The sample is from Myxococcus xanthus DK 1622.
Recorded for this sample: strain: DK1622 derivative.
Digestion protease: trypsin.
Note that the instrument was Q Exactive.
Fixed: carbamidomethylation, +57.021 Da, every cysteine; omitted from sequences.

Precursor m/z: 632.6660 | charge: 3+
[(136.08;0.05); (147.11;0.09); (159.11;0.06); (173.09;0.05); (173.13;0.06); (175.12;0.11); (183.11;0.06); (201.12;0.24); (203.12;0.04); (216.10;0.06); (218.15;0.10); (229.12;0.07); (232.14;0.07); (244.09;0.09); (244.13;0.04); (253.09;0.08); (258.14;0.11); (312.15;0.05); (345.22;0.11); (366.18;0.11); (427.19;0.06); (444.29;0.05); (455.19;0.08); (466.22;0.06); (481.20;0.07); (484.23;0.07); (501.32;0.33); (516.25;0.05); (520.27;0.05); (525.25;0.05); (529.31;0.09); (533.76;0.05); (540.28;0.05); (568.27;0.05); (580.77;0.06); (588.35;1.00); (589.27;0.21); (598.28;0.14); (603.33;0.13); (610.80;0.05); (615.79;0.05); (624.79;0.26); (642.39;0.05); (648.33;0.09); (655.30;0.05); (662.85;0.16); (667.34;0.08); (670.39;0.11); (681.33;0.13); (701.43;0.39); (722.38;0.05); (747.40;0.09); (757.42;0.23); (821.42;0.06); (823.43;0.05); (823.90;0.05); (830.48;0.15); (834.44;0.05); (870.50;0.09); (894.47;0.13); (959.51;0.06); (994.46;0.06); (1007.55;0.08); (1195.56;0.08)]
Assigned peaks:
175.12: y1
201.12: a2
216.10: internal-TN
229.12: b2
232.14: y2
244.09: internal-NE
244.13: internal-DK
253.09: internal-HD
258.14: internal-ISG
345.22: y3
366.18: b3
444.29: y4
481.20: b4
501.32: y5
525.25: b9-17(2+)
533.76: b9(2+)
588.35: y6
589.27: b10-18(2+)
598.28: b10(2+)
701.43: y7
722.38: b6
823.43: b7
830.48: y8
834.44: y15(2+)
959.51: y9
1195.56: b10
Peptide matches:
- DLHDKLTNEEISGVLGR (99%)
Molecular formula: C80H134N24O29
Monoisotopic mass: 1894.9749 Da
Precursor error: +0.7 ppm
Explained intensity: 55%
Backbone bonds with an ion: 14 of 16
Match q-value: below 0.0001
Organism: Myxococcus xanthus
Observed mass: 1894.976 Da